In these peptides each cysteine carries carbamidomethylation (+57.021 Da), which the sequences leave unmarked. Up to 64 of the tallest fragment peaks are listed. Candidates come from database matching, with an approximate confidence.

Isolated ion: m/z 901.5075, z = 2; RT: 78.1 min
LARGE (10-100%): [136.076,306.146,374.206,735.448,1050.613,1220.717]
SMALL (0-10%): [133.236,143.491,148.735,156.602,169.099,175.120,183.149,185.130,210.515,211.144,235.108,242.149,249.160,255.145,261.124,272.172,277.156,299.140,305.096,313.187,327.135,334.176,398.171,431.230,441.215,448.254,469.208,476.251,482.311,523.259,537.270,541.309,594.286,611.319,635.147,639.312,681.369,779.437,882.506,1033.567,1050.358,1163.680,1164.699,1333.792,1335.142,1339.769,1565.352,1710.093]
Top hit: AAYYLGLPAFGPVPLPR, 99%
Mods: none | Precursor mass error: +4.3 ppm | Explained intensity: 80% | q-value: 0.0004 | Protein's organism: Sordaria macrospora
Fragment annotation:
1050.613	y10
136.076	imm Y
1220.717	y12
306.146	b3
735.448	y7
482.311	y4
1333.792	y13
1163.680	y11
272.172	y2
211.144	internal LP
299.140	internal YY-28
469.208	b4
441.215	a4
277.156	internal YL
882.506	y8
639.312	b6
327.135	internal YY
255.145	y2-17
611.319	a6
169.099	internal PA
334.176	internal YLG
398.171	internal AYY
249.160	internal YL-28
1033.567	y10-17
235.108	internal AY
175.120	y1
183.149	internal LP-28

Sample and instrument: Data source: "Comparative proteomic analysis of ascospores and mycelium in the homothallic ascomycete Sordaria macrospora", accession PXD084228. In terms of species, the sample is from Sordaria macrospora. Experimental condition: genotype: wild type; medium: SWG medium. The protein sample was treated with trypsin for digestion. Acquired on Q Exactive HF with HCD.